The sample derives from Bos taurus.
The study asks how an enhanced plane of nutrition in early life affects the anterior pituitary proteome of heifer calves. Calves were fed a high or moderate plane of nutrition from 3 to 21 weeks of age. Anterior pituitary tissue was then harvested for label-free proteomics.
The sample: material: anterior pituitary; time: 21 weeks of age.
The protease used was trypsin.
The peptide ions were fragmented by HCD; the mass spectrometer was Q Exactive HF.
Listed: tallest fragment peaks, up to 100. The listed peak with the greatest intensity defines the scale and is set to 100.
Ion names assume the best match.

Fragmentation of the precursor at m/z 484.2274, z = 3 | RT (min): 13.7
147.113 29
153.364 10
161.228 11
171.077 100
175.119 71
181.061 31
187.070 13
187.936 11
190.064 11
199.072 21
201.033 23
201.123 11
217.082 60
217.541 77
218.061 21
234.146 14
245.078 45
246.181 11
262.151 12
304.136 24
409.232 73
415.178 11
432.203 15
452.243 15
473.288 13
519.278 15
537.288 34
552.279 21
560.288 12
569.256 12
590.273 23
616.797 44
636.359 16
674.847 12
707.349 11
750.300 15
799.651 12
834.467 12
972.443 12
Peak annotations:
* 175.119 = y1
* 409.232 = y3
* 537.288 = y4
* 636.359 = y5
* 834.467 = y7
* 560.288 = y12²⁺
* 245.078 = b2
* 519.278 = y4-H2O
* 217.082 = a2
Matches:
#1 DESGGGGGPTVQPHR, probability 0.99
Mods: none | Molecular formula: C58H91N21O23 | Matched intensity: 34% | Cleavages seen: 7 of 14 | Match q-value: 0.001 | Protein match: RNA methyltransferase (MEPCE, A0A3S5ZP65) | Position in protein: 22-36 | Order not fixed by the main ion series: D1-E2, P9-T10, P13-H14